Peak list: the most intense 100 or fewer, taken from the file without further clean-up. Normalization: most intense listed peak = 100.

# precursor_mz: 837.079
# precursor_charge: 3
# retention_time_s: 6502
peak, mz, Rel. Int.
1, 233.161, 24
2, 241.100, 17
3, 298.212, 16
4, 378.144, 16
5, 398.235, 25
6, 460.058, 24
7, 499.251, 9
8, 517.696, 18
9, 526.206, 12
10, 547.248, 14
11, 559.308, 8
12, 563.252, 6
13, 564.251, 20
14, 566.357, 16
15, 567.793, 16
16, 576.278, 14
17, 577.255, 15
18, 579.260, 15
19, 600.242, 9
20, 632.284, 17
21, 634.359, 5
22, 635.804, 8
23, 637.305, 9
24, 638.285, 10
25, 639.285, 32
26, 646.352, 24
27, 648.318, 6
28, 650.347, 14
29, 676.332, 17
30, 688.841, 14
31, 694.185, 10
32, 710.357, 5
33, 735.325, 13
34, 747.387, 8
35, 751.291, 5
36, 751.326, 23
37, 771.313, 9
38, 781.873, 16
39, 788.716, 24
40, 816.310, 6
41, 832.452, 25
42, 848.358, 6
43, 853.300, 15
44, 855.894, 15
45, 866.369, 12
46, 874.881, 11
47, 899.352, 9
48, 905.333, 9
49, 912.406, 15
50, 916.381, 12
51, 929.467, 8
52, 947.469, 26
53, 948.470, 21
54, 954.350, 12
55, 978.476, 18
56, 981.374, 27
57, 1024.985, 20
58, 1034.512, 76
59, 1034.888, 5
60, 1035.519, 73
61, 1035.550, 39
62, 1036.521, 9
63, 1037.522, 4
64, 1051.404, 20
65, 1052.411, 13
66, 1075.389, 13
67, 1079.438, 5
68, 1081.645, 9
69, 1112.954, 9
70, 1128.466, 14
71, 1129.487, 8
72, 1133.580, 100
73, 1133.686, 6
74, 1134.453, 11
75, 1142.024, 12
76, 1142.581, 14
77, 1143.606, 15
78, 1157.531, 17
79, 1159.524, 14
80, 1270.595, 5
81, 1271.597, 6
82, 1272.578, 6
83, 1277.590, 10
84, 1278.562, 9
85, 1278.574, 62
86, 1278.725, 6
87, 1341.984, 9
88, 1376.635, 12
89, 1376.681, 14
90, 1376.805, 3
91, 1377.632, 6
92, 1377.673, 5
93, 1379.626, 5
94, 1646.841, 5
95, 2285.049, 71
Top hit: IIAYYHTDGNEVVSDSVWVDVK (very likely, 90%)
PTMs: none; Monoisotopic mass: 2508.2173 Da; Share of listed intensity explained: 32%; Bond coverage: 9 of 21; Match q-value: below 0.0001; Precursor neutral mass: 2508.215 Da; Residues whose order the peaks leave open: Y5-E11, S16-V17, W18-K22
Peak labels: 646.352 (y5) | 832.452 (y7) | 947.469 (y8) | 1034.512 (y9) | 1133.580 (y10) | 1024.985 (y18^2) | 1142.024 (y20^2) | 298.212 (b3) | 1277.590 (b11) | 639.285 (b11^2) | 1376.635 (b12) | 781.873 (b14^2) | 929.467 (y8-H2O) | 948.470 (y8 M+1) | 1035.519 (y9 M+1) | 1036.521 (y9 M+2) | 1037.522 (y9 M+3) | 1377.632 (b12 M+1)

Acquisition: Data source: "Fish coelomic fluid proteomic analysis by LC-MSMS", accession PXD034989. Cleavage enzyme: trypsin. For these measurements the instrument was timsTOF Pro.